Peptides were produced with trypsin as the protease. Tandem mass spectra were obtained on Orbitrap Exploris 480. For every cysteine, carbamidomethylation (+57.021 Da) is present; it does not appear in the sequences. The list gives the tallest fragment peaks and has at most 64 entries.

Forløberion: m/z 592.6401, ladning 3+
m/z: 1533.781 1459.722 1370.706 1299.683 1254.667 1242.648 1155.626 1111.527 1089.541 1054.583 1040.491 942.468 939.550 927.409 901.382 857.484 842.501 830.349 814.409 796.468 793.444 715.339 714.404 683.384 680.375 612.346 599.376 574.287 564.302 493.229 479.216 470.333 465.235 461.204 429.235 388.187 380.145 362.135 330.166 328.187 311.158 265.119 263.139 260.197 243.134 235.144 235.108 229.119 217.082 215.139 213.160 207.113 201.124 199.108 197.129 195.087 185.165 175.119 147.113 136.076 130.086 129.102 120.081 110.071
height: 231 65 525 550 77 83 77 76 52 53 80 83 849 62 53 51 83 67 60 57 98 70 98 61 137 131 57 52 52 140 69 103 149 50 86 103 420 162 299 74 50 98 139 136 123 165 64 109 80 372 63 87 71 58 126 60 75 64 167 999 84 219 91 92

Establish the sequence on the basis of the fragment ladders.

The precursor, m/z 592.6401 with charge state 3+, has neutral mass 1774.898 Da.

From the C-terminus, the y series, with water plus one proton (19.018) as its origin:
y1 147.113: +128.095 = K
y2 260.197: +113.084 = L/I
y4 470.333: +210.136 = a gap that fits L/I + P (order open)
y5 599.376: +129.043 = E
y6 714.404: +115.028 = D
y7 842.501: +128.097 = K
y8 939.550: +97.049 = P
y9 1054.583: +115.033 = D
y10 1155.626: +101.043 = T
y11 1242.648: +87.022 = S
y12 1299.683: +57.035 = G
y13 1370.706: +71.023 = A
y14 1533.781: +163.075 = Y
What remains between the final y ion and the whole peptide (MH+)? 242.12 = a gap that fits E + L/I, or K + N (order open)

So far the sequence reads [242.12 Da]YAGSTDPKDE[210.136 Da]LK, with masses in place of the unread parts. L stands for leucine or isoleucine, which have the same mass.

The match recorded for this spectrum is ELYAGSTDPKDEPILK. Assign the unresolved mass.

242.12 Da is EL, whose residues add up to 242.127.
210.136 Da is PI, whose residues add up to 210.137.
Calculated mass 1774.899 Da; observed 1774.898 Da.

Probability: 99%
Explained peaks: {"y1-H2O": 129.102, "y1-NH3": 130.086, "immonium Y": 136.076, "y1": 147.113, "int. YA-CO": 207.113, "a2": 215.139, "int. TD": 217.082, "int. YA": 235.108, "b2": 243.134, "y2": 260.197, "b3-H2O": 388.187, "y4": 470.333, "y5": 599.376, "y6": 714.404, "y7": 842.501, "y8": 939.550, "y9": 1054.583, "y10": 1155.626, "y11": 1242.648, "y12": 1299.683, "y13": 1370.706, "y14": 1533.781}